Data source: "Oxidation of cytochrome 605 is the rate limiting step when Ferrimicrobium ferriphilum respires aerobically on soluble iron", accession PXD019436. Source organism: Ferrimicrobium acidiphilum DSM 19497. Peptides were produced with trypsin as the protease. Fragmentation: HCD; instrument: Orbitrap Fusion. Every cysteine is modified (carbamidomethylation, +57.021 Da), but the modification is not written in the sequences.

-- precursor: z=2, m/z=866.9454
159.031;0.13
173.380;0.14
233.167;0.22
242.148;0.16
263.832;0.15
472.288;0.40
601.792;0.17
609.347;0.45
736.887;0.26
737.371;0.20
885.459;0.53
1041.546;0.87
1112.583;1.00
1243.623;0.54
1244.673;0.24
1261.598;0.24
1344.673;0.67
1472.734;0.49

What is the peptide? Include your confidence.
FIGATMAGVFEHPSLR (99%)

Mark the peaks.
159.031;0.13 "n/a"
173.380;0.14 "n/a"
233.167;0.22 "a2"
242.148;0.16 "internal IGA"
263.832;0.15 "n/a"
472.288;0.40 "y4"
601.792;0.17 "n/a"
609.347;0.45 "y5"
736.887;0.26 "n/a"
737.371;0.20 "n/a"
885.459;0.53 "y7"
1041.546;0.87 "y9"
1112.583;1.00 "y10"
1243.623;0.54 "y11"
1244.673;0.24 "n/a"
1261.598;0.24 "b12"
1344.673;0.67 "y12"
1472.734;0.49 "y14"

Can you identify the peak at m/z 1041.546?
The identity of the m/z 1041.546 peak is y9: the last 9 residues (GVFEHPSLR), charge 1+.

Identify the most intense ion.
For m/z 1112.583, the assignment is y10: the last 10 residues (AGVFEHPSLR), charge 1+.